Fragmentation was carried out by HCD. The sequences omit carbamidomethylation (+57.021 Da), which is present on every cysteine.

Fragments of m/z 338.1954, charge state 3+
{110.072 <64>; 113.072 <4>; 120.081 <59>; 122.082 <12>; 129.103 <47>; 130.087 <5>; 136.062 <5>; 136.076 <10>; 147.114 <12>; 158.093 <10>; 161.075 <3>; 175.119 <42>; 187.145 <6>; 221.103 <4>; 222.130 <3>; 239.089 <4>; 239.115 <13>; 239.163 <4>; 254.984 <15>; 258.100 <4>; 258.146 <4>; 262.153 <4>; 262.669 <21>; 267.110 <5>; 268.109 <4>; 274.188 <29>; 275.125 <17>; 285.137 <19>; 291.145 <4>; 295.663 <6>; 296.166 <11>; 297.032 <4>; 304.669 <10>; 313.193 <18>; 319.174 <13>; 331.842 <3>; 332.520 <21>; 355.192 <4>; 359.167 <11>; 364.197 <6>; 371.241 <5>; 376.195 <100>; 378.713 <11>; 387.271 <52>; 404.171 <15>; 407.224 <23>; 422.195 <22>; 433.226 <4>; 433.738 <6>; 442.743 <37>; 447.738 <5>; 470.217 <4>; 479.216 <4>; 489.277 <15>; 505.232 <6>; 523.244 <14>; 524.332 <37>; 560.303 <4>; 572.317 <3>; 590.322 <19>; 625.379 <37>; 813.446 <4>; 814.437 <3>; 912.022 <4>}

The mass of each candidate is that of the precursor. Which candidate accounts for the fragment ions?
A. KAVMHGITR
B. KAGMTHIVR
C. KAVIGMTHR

B fits best. Looking at matched b and y ions, we get 4 for A, 11 for B and 4 for C.

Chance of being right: 99%
Fragment matches:
ion	m/z
Imm-H	110.072
y1-17	158.093
y1	175.119
internal TH-18	221.103
internal TH	239.115
y4^2	262.669
y2	274.188
y5^2	313.193
p-17^3	332.520
y6^2	378.713
y3	387.271
y7^2	407.224
y8-18^2	433.738
y8^2	442.743
y4	524.332
y5	625.379
y7	813.446